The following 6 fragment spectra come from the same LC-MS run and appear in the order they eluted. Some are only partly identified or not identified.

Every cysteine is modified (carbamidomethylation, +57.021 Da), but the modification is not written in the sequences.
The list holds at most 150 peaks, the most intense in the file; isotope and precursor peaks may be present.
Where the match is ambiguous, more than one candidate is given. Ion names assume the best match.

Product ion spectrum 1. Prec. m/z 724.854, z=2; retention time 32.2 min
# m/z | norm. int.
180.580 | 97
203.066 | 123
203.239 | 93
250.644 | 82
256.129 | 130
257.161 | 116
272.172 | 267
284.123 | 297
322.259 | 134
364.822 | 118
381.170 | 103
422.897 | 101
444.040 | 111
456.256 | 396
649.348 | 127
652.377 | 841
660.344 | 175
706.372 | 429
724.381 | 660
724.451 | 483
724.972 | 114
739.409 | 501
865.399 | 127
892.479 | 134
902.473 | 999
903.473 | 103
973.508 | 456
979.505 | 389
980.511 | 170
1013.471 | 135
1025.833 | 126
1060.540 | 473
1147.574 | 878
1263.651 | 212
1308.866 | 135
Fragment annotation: y2 +PR at 272.172; y4 +PS at 456.256; y6 +PV at 652.377; y7 +S at 739.409; y8 +Y at 902.473; y9 +A at 973.508; y10 +S at 1060.540; y11 +S at 1147.574; b2 +DS at 203.066; b3-H2O at 284.123; y8 M+1 at 903.473
Proposed peptide: DSVSSAYSPVPSPR
Confidence in the match: 0.99
Monoisotopic mass: 1447.6943 Da; Taxon: Chaetomium thermophilum
Probably co-isolated: AIGGGLSSVGGGSSTIK, charge 2, m/z 724.39; its peaks: y7 at 649.348; y8 at 706.372; y10 at 892.479; y11 at 979.505; y15 at 1263.651

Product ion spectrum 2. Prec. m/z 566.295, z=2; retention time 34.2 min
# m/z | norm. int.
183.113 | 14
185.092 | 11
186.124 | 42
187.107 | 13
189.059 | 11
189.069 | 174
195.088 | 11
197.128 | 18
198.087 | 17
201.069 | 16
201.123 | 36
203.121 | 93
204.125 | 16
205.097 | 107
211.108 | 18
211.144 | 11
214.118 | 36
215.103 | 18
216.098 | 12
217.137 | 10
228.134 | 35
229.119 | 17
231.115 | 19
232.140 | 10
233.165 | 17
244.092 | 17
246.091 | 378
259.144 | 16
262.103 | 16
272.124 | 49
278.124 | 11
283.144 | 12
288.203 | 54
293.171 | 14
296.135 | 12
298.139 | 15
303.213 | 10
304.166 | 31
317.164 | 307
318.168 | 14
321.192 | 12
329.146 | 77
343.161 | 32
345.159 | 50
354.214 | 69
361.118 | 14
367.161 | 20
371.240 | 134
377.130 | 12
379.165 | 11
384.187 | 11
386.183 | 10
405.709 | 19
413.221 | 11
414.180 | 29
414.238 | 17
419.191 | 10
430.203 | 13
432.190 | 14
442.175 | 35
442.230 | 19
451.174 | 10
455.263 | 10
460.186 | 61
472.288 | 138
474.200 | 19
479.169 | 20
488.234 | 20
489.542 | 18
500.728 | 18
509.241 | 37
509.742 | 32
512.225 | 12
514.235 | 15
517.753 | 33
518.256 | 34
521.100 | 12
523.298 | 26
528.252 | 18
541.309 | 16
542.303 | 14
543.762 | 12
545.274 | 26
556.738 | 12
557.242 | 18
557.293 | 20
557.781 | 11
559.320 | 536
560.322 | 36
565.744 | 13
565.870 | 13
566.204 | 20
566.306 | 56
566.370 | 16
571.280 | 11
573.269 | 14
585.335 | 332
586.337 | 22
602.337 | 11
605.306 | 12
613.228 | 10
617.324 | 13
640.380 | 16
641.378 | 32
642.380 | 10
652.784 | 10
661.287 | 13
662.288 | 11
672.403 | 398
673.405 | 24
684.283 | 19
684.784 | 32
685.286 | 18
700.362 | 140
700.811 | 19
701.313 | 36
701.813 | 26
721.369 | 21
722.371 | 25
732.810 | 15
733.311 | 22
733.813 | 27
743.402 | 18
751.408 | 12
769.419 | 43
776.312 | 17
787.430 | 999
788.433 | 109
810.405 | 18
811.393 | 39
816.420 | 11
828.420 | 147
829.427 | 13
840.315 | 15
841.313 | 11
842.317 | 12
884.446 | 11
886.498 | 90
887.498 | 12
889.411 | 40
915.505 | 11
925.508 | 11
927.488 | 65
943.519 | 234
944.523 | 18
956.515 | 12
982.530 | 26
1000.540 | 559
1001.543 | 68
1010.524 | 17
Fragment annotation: y3 +PVR at 371.240; y4 +T at 472.288; y5 +S at 559.320; y6 +L at 672.403; y7 +D at 787.430; y8 +V at 886.498; y9 +G at 943.519; y10 +G at 1000.540; b2 +MG at 189.069; b3 +G at 246.091; b4 +V at 345.159; b5 +D at 460.186; b6 +L at 573.269; y3-NH3 at 354.214; y4-NH3 at 455.263; y5-H2O at 541.309; y7-H2O at 769.419; y9-H2O at 925.508; y10-H2O at 982.530; b5-H2O at 442.175; a4 at 317.164; a5 at 432.190; a6 at 545.274; p-H2O(2+) at 557.293; p-NH3(2+) at 557.781; internal LS-H2O at 183.113; internal VD-CO at 187.107; internal PV at 197.128; internal LS at 201.123; internal GGV at 214.118; internal VD at 215.103; internal DL at 229.119; internal GVD at 272.124; internal GGVD at 329.146; a4 M+1 at 318.168; y5 M+1 at 560.322; y6 M+1 at 673.405; y7 M+1 at 788.433; y8 M+1 at 887.498; y9 M+1 at 944.523; y10 M+1 at 1001.543
Proposed peptide: MGGVDLSTPVR
Confidence in the match: 0.99
Monoisotopic mass: 1130.5754 Da; Taxon: Chaetomium thermophilum

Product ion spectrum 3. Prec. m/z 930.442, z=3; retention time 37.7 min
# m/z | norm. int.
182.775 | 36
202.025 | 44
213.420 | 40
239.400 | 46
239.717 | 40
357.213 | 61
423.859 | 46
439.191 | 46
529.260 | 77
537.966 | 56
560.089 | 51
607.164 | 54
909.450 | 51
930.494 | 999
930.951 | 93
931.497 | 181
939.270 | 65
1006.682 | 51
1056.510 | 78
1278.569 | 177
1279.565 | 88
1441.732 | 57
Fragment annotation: y12 at 1278.569; b9 at 909.450; b10 +F at 1056.510; y12 M+1 at 1279.565
Proposed peptide: TDARPAEPAFVVDAAPVAESSEEESSK
Confidence in the match: 0.60

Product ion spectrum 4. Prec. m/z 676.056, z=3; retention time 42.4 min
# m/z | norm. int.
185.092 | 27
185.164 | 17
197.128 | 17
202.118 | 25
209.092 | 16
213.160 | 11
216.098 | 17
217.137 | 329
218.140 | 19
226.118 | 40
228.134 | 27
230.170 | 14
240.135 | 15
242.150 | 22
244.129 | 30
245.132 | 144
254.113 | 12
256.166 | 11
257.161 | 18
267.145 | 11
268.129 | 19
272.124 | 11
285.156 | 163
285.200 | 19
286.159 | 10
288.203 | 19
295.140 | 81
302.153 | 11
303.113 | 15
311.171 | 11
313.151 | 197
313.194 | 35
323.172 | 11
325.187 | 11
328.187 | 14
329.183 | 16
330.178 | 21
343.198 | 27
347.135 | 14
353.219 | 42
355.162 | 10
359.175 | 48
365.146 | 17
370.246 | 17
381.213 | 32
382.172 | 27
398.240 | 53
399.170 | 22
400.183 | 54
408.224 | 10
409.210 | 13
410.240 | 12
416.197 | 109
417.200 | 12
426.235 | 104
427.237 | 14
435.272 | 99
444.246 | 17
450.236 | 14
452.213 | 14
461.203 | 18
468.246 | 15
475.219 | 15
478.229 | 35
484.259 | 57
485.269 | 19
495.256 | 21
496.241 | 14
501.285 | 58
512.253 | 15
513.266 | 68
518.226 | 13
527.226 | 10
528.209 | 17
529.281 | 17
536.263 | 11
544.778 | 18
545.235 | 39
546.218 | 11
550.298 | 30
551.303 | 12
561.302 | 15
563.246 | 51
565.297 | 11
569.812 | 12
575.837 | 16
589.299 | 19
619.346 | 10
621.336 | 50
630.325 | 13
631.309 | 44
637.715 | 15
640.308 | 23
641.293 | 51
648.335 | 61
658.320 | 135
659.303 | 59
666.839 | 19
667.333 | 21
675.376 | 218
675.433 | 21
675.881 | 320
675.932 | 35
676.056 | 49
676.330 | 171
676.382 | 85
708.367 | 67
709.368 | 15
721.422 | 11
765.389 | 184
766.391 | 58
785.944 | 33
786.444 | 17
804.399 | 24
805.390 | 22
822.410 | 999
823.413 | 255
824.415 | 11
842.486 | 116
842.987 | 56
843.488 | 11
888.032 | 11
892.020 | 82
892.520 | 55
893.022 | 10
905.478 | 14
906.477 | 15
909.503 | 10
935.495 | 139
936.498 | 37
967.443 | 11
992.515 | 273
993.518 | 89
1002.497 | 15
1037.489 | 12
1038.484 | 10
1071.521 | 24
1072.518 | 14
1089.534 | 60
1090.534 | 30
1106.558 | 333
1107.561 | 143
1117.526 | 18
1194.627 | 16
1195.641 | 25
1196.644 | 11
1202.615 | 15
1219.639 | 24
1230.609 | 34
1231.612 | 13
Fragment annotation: y12(2+) at 721.422; y13(2+) +E at 785.944; y14(2+) +I at 842.486; y15(2+) +V at 892.020; y16(3+) +K at 637.715; b2 +DK at 244.129; b3 +V at 343.198; y3-H2O at 370.246; b2-H2O at 226.118; b3-H2O at 325.187; p(3+) at 676.056; y13(2+) M+1 at 786.444; y14(2+) M+1 at 842.987; y14(2+) M+2 at 843.488; y15(2+) M+1 at 892.520; y15(2+) M+2 at 893.022
Proposed peptide: DKVIEQLRLELAETQLK
Confidence in the match: 0.60

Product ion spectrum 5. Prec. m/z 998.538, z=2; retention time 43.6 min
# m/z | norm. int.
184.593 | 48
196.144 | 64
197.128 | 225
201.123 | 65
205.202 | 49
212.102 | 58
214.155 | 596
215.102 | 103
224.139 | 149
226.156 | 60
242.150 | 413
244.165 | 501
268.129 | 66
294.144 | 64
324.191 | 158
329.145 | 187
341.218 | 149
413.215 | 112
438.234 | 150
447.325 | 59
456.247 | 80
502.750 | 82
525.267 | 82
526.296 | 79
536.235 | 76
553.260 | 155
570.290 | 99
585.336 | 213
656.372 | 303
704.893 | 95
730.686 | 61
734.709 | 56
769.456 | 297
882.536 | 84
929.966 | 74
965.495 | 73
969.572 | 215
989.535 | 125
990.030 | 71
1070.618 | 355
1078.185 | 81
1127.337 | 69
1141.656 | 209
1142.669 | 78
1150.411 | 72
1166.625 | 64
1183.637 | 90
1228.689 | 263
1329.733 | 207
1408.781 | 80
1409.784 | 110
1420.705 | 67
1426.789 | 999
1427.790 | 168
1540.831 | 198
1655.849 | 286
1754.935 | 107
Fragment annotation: y2 +PK at 244.165; y5 +NNL at 585.336; y6 +A at 656.372; y7 +L at 769.456; y8 +I at 882.536; y9 +S at 969.572; y10 +T at 1070.618; y11 +A at 1141.656; y12 +S at 1228.689; y13 +T at 1329.733; y14 +P at 1426.789; y15 +N at 1540.831; y16 +D at 1655.849; y17 +V at 1754.935; b2 +QI at 242.150; b3 +V at 341.218; b4 +D at 456.247; b5 +N at 570.290; y2-H2O at 226.156; y14-H2O at 1408.781; y14-H2O(2+) at 704.893; b2-H2O at 224.139; b3-NH3 at 324.191; b4-H2O at 438.234; b5-NH3 at 553.260; a2 at 214.155; p-H2O(2+) at 989.535; internal SI at 201.123; internal NP at 212.102; internal VD at 215.102; internal VDN at 329.145; internal LANN at 413.215; p-H2O(2+) M+1 at 990.030; y11 M+1 at 1142.669; y14-H2O M+1 at 1409.784; y14 M+1 at 1427.790
Proposed peptide: QIVDNPTSATSILANNLPK
Confidence in the match: 0.99
Monoisotopic mass: 1995.0637 Da; Taxon: Chaetomium thermophilum

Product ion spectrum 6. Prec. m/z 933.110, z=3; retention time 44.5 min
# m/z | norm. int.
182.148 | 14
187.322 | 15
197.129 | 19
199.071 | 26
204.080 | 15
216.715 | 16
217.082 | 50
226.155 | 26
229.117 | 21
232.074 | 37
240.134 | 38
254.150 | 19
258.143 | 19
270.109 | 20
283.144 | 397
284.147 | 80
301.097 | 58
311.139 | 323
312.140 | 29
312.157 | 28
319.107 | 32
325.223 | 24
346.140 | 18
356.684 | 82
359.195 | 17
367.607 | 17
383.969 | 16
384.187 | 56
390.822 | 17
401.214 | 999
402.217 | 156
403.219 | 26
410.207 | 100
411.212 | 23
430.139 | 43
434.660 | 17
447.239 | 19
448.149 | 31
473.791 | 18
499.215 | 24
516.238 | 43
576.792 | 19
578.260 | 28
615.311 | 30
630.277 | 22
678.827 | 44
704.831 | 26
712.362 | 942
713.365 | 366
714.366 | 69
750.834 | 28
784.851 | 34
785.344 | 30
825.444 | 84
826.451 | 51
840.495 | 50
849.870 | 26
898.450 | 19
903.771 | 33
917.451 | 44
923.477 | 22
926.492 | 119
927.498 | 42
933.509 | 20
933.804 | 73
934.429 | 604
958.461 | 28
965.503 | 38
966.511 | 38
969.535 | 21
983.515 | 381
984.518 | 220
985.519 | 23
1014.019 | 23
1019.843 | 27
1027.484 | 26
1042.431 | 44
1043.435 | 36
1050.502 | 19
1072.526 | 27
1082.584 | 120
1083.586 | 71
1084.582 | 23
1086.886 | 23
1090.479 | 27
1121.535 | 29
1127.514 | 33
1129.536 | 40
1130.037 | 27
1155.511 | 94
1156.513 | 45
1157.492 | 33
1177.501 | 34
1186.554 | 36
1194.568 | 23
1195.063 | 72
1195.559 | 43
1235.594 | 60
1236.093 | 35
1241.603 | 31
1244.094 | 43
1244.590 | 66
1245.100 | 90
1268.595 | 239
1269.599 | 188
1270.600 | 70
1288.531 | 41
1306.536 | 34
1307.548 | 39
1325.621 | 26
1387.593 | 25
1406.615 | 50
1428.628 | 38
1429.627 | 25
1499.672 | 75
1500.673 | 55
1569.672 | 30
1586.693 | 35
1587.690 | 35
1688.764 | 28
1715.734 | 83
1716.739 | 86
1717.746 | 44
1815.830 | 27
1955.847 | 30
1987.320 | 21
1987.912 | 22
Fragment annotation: y3 +PER at 401.214; y4 +D at 516.238; y5 +V at 615.311; y6 +P at 712.362; y6(2+) at 356.684; y7 +I at 825.444; y8 +T at 926.492; y9 +G at 983.515; y10 +V at 1082.584; y18(2+) at 1014.019; y21(2+) +MDD at 1194.568; y22(2+) +V at 1244.094; y23(2+) +Y at 1325.621; b2 +FY at 311.139; b3 +V at 410.207; b8 at 1042.431; b9 +I at 1155.511; b9(2+) at 578.260; b10 +I at 1268.595; b11 +C at 1428.628; b12 +A at 1499.672; b13 +S at 1586.693; b14 +E at 1715.734; y3-NH3 at 384.187; y4-NH3 at 499.215; y9-H2O at 965.503; b13-NH3 at 1569.672; b13-H2O(2+) at 784.851; b17-NH3 at 1955.847; a2 at 283.144; a9 at 1127.514; internal PV at 197.129; internal SE-H2O at 199.071; internal CA-CO at 204.080; internal SE at 217.082; internal EV at 229.117; internal CA at 232.074; internal VGT-H2O at 240.134; internal VGT at 258.143; internal CAS-H2O at 301.097; internal PVD at 312.157; internal CAS at 319.107; internal VMD at 346.140; internal CASE at 448.149; a2 M+1 at 284.147; b2 M+1 at 312.140; y3 M+1 at 402.217; y3 M+2 at 403.219; b3 M+1 at 411.212; y6 M+1 at 713.365; y6 M+2 at 714.366; y7 M+1 at 826.451; y8 M+1 at 927.498; y9-H2O M+1 at 966.511; y9 M+1 at 984.518; y9 M+2 at 985.519; b8 M+1 at 1043.435; y10 M+1 at 1083.586; y10 M+2 at 1084.582; b9 M+1 at 1156.513; y22(2+) M+1 at 1244.590; y22(2+) M+2 at 1245.100; b10 M+1 at 1269.599; b10 M+2 at 1270.600; b11 M+1 at 1429.627; b12 M+1 at 1500.673; b13 M+1 at 1587.690; b14 M+1 at 1716.739; b14 M+2 at 1717.746
Proposed peptide: FYVMDDDRIICASEVGTIPVDPER
Confidence in the match: 0.99
Monoisotopic mass: 2796.3099 Da; Taxon: Chaetomium thermophilum

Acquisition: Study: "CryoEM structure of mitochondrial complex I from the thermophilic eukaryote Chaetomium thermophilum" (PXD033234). Sampled organism(s): Thermochaetoides thermophila. Experimental condition: material: purified mitochondrial complex I. enzyme=trypsin. The measurements used Orbitrap Fusion Lumos as the mass spectrometer and HCD for fragmentation.